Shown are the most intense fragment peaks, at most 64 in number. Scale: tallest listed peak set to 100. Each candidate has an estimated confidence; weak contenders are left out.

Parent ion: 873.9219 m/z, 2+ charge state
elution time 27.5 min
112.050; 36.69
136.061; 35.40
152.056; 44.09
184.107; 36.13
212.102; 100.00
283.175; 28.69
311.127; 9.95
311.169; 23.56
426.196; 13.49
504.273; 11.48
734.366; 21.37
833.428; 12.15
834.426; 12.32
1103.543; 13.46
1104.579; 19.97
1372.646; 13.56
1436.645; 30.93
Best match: (+26)-NAVDAM(ox)GNVVTETNAAK
Confidence in the match: 40%
Lower-ranked matches: nothing close
Annotated peaks:
  212.102 b2
  184.107 a2
  1436.645 y14
  283.175 a3
  311.169 b3
  734.366 y7
  426.196 b4
  1103.543 y11
  834.426 y8 isotope
  833.428 y8
  504.273 y5

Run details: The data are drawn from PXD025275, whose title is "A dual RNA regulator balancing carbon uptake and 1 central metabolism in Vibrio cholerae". The sample was taken from Vibrio cholerae O1 biovar El Tor str. N16961. Experimental condition: material: cell lysate immunoprecipitate; genotype: wild type with empty vector control; treatment: anti-FLAG pull-down; medium: LB; time: mid-log phase. Proteolysis: trypsin. Fragmentation was carried out by HCD, with Q Exactive Plus as the instrument.